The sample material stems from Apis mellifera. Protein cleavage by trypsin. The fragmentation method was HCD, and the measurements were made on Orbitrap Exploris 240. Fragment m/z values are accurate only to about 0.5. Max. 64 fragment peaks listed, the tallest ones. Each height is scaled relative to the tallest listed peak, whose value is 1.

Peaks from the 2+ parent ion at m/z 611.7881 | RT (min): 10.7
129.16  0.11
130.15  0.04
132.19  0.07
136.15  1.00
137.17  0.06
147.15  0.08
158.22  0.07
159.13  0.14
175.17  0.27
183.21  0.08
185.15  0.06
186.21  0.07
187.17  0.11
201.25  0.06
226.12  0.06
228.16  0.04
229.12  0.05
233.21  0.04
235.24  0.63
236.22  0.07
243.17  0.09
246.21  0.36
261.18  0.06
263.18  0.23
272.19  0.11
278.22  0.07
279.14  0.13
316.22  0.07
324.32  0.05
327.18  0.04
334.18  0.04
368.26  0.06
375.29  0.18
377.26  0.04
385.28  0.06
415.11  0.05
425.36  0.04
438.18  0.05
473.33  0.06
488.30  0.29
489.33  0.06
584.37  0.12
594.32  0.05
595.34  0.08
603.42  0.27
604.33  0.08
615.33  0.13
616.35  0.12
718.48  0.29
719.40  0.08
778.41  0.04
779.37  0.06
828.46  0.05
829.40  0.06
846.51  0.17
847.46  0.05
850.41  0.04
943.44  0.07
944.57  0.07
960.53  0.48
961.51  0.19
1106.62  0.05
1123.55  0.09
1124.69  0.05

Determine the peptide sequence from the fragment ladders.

Given a precursor m/z of 611.7881 and a charge of 2+, the neutral mass equals 1221.562 Da.

Series: y; read from: C-terminus; start: water plus a proton (19.018):
y1 175.17: +156.15 = R
y2 246.21: +71.04 = A
y3 375.29: +129.08 = E
y5 603.42: +228.13 = maybe D + L/I, or E + V, or M + P, or N + N; order not shown
y6 718.48: +115.06 = D
y7 846.51: +128.03 = K/Q
y8 960.53: +114.02 = N
y9 1123.55: +163.02 = Y
Gap between the last y ion and the whole peptide (MH+): 99.02 = V

Reading the b ions from the N-terminus, with a proton (1.007) as the start:
b2 263.18: +262.17 = maybe D + F, or D + M(+15.99), or M + M, or V + Y; order not shown
b3 377.26: +114.08 = N

That gives VYN(K/Q)D[228.13 Da]EAR; these steps do not settle the rest.

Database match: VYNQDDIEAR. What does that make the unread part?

DI accounts for the 228.13 gap (calc. 228.111).
Total: 1221.563 Da calculated, 1221.562 Da from the precursor.

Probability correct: 0.99
What each peak is: immonium Y = 136.15; y(1)-17 = 158.22; y(1) = 175.17; y(2)-18 = 228.16; y(2)-17 = 229.12; a(2) = 235.24; y(2) = 246.21; b(2) = 263.18; y(3) = 375.29; b(3) = 377.26; y(4) or b(4)-17 = 488.30; y(5) = 603.42; y(5)+i = 604.33; y(6) = 718.48; y(6)+i = 719.40; y(7)-18 = 828.46; y(7)-17 = 829.40; y(7) = 846.51; y(7)+i = 847.46; y(8)-17 = 943.44; y(8) = 960.53; y(8)+i = 961.51; y(9)-17 = 1106.62; y(9) = 1123.55; y(9)+i = 1124.69